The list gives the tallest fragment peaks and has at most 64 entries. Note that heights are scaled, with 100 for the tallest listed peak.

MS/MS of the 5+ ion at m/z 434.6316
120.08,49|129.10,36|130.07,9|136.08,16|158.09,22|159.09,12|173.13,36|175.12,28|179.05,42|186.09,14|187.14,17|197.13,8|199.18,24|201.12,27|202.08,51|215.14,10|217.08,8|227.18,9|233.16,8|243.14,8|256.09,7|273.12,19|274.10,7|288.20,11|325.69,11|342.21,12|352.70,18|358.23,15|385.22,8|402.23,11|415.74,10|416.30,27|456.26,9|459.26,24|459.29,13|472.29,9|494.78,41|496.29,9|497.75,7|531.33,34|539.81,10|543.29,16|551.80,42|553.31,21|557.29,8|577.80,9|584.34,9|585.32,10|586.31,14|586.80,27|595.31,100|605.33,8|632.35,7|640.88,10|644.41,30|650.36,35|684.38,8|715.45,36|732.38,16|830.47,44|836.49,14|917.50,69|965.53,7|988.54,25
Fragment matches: 385.22 -> y3; 456.26 -> y4; 553.31 -> y5; 650.36 -> y6; 325.69 -> y6^2+; 496.29 -> y10^2+; 605.33 -> y12^2+; 732.38 -> b5; 129.10 -> y1-H2O; 632.35 -> y6-H2O; 233.16 -> a2; 342.21 -> internal GGKV; 585.32 -> internal LREW; 120.08 -> Imm-F; 159.09 -> Imm-W
Candidates, best first:
* FLREWVESMGGKVPPATHK (90%)
Mods: none
Elemental formula: C99H153N27O26S
Precursor mass error: +0.7 ppm
Share of listed intensity explained: 19%
Cleavages seen: 7 of 18
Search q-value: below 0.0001
Order not fixed by the main ion series: F1-W5, V6-E7, S8-M9, G10-V13, T17-K19

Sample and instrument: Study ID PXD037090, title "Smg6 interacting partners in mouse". Species of origin: Mus musculus. Conditions of this sample: material: chromatoid body from testis; genotype: control (Smg6 floxed, Ngn3-Cre negative); extract: DDX4 immunoprecipitation (chromatoid body isolation). Proteolysis was carried out with trypsin. Instrument: LTQ Orbitrap Elite (fragmentation by HCD).